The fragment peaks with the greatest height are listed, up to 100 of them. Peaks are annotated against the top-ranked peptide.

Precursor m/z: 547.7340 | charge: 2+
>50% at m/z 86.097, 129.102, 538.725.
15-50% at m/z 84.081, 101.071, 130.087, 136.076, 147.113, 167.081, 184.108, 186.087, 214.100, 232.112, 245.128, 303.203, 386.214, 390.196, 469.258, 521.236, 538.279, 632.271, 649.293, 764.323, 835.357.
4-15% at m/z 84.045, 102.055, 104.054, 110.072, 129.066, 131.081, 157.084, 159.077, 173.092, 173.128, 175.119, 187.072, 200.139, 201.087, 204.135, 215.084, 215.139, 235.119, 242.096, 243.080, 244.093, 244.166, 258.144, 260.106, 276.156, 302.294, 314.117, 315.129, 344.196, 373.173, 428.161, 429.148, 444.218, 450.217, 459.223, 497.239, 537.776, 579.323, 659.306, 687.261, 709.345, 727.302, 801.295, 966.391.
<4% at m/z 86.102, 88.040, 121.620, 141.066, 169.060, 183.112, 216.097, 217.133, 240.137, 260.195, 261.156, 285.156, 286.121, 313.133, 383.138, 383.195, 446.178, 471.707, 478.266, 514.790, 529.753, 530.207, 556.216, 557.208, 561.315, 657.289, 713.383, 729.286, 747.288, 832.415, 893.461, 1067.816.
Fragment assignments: y1 147.113; y2 276.156; y3 390.196; y4 521.236; y5 649.293; y6 764.323; y7 835.357; y8 966.391; b2 260.106; y1-H2O 129.102; y1-NH3 130.087; y2-H2O 258.144; y3-NH3 373.173; y5-NH3 632.271; y6-NH3 747.288; b2-H2O 242.096; b2-NH3 243.080; b3-H2O 313.133; b3-NH3 314.117; b4-H2O 428.161; b4-NH3 429.148; b5-H2O 556.216; b5-NH3 557.208; b6-H2O 687.261; b7-H2O 801.295; a1 101.071; a2 232.112; parent-H2O++ 538.725; int(ADQ) 315.129; imm E-H2O 84.045; imm K-NH3 84.081; imm D 88.040; imm E 102.055; imm M 104.054
Rank 1: QMADQMNEK, 99%
Mods: none
Elemental formula: C42H71N13O17S2
Precursor mass error: +0.2 ppm
Matched intensity: 52%
Bonds covered: 8 of 8
Observed mass: 1093.453 Da
Order not fixed by the main ion series: none

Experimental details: Protein cleavage by trypsin.